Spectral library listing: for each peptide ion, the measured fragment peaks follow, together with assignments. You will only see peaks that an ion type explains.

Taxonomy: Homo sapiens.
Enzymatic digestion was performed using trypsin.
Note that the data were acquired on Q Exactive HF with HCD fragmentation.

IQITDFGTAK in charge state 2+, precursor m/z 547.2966
120.0806   100.0 (immonium F)
129.1022   33.0 (y1-H2O+)
147.1124   32.2 (y1+)
225.1226   29.4 (b2-NH3+)
242.1491   65.6 (b2+)
523.2858   44.9 (y5+)
638.3123   23.6 (y6+)
739.3591   48.4 (y7+)
852.4439   77.0 (y8+)
How sure: secure

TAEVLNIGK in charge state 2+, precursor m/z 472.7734
129.1022   8.5 (y1-H2O+)
145.0969   100.0 (a2+)
147.1131   6.5 (y1+)
173.0917   48.3 (b2+)
201.0867   6.7 (internal AE)
201.1229   6.8 (internal EV-CO)
204.1337   17.8 (y2+)
228.1335   11.3 (internal LN)
229.1180   5.6 (internal EV)
302.1335   11.7 (b3+)
317.2170   14.4 (y3+)
327.2017   9.0 (internal VLN)
431.2596   18.5 (y4+)
456.2443   8.6 (internal EVLN)
544.3443   20.0 (y5+)
643.4122   21.9 (y6+)
772.4540   27.1 (y7+)
843.4901   6.1 (y8+)
How sure: secure